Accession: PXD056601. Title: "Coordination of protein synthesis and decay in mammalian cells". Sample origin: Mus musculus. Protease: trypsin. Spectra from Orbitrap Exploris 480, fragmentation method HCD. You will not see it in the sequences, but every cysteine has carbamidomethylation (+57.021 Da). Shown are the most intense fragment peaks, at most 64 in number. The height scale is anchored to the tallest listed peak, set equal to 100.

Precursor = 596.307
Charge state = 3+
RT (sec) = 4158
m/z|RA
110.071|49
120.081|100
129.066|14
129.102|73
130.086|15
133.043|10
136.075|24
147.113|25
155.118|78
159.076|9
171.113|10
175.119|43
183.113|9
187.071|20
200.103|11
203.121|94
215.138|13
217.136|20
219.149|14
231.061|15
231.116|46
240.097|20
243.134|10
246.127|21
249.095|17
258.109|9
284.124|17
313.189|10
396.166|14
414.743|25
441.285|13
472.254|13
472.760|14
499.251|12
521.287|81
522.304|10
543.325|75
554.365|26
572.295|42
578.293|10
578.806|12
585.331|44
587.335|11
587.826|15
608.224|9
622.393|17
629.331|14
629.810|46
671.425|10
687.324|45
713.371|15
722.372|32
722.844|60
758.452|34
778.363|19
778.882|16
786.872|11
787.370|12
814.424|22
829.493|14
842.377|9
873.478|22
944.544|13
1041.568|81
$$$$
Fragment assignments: {"y1": 175.119, "a2": 203.121, "b2": 231.116, "internal-N[+0.9840]PA": 284.124, "internal-SKP": 313.189, "y9 2+": 472.760, "internal-PADSK": 499.251, "y10 2+": 521.287, "y5": 543.325, "y11 2+": 578.806, "y12 2+": 629.331, "y6": 671.425, "y7": 758.452, "y8": 873.478, "y10": 1041.568}
First choice: VMLGETN[+0.9840]PADSKPGTIR
Match confidence: probable, 90%
Not ruled out: VMLGETNPADSKPGTIR picked at isotope +1 (unlikely, 5%)
Either deamidation, or the instrument picked a heavier isotope.
Molecular formula: C75H127N21O27S; Matched intensity: 33%; Observed mass: 1785.899 Da; Stretches of unproven order: V1-M2, L3-E5, P13-I16